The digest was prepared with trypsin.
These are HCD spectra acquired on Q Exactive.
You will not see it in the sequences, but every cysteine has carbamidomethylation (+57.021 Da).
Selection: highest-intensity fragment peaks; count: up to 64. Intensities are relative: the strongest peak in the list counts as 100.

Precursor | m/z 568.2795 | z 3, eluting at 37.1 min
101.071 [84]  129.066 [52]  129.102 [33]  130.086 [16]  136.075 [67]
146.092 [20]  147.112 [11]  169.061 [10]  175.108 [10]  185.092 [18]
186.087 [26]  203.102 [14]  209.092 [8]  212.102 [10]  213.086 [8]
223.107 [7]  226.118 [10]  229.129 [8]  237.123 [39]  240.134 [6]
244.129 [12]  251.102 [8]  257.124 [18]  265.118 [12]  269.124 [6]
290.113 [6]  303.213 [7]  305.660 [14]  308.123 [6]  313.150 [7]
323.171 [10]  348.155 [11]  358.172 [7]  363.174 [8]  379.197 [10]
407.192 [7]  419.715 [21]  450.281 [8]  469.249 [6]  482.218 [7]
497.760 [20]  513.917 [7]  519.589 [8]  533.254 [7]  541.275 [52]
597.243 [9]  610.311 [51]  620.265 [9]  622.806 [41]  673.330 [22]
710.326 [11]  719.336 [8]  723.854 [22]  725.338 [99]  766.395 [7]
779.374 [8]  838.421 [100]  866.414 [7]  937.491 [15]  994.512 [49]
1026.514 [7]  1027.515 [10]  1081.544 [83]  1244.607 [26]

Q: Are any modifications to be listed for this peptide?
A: No reportable modification.

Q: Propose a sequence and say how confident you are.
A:
#1 AGQTTYSGVIDCFRK (confidence 99%)

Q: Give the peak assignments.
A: 147.112 -> y1, 303.213 -> y2, 450.281 -> y3, 610.311 -> y4, 305.660 -> y4++, 725.338 -> y5, 363.174 -> y5++, 838.421 -> y6, 419.715 -> y6++, 937.491 -> y7, 469.249 -> y7++, 994.512 -> y8, 497.760 -> y8++, 1081.544 -> y9, 541.275 -> y9++, 1244.607 -> y10, 622.806 -> y10++, 673.330 -> y11++, 723.854 -> y12++, 129.066 -> b2, 257.124 -> b3, 358.172 -> b4, 129.102 -> y1-H2O, 130.086 -> y1-NH3, 779.374 -> y13-NH3++, 101.071 -> a2, 229.129 -> a3, 175.108 -> int TT-CO, 185.092 -> int TT-H2O, 186.087 -> int GQ, 203.102 -> int TT, 223.107 -> int YS-CO, 226.118 -> int SGV-H2O, 237.123 -> int TY-CO, 244.129 -> int SGV, 251.102 -> int YS, 265.118 -> int TY, 290.113 -> int YSG-H2O, 308.123 -> int YSG, 407.192 -> int YSGV, 136.075 -> imm Y

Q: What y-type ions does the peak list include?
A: y1, y2, y3, y4, y5, y6, y7, y8, y9, y10, y11 and y12.

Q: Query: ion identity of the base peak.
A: The signal at m/z 838.421 corresponds to y6, namely the last 6 residues (IDCFRK), charge 1+.

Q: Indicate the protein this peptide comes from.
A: Electrogenic aspartate/glutamate antiporter SLC25A12, mitochondrial (SLC25A12, O75746), residues 552 to 566; the same sequence is also encoded elsewhere (other genes: 1).

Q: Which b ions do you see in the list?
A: b2, b3 and b4.